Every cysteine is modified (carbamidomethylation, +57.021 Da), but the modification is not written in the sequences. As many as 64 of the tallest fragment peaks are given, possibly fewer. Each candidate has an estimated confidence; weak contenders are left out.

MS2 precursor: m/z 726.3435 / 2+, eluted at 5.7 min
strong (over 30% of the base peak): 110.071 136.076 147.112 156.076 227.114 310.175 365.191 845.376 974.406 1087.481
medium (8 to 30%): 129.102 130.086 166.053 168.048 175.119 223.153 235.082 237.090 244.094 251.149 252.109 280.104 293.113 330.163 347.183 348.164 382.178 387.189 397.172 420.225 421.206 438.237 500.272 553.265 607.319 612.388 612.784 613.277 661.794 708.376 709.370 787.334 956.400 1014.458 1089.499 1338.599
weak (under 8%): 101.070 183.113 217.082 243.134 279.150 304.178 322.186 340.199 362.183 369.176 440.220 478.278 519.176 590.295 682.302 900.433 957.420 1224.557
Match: INHLEYEDQYK [firm]
PTMs: none
Theoretical neutral mass: 1450.6729 Da
Explained intensity: 67%
Bond coverage: 10 of 10
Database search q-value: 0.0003
Observed mass: 1450.672 Da
Residues the ladder does not order: none
Labelled peaks:
365.191: b3
110.071: imm. H
974.406: y7
1087.481: y8
136.076: imm. Y
310.175: y2
845.376: y6
147.112: y1
421.206: y3-NH3
348.164: b3-NH3
129.102: y1-H2O
252.109: int NH
223.153: int HL-CO
130.086: y1-NH3
251.149: int HL
1338.599: y10
553.265: y4
347.183: b3-H2O
612.784: y9^2
1014.458: b8
438.237: y3
607.319: b5
956.400: y7-H2O
293.113: int EY
420.225: y3-H2O
244.094: int DQ
1224.557: y9
478.278: b4
101.070: imm. Q
590.295: b5-NH3
243.134: int LE
682.302: y5

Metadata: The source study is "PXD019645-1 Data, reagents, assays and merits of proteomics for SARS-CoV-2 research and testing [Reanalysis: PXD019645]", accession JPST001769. Proteolysis: trypsin. Spectra were acquired on Orbitrap Fusion Lumos.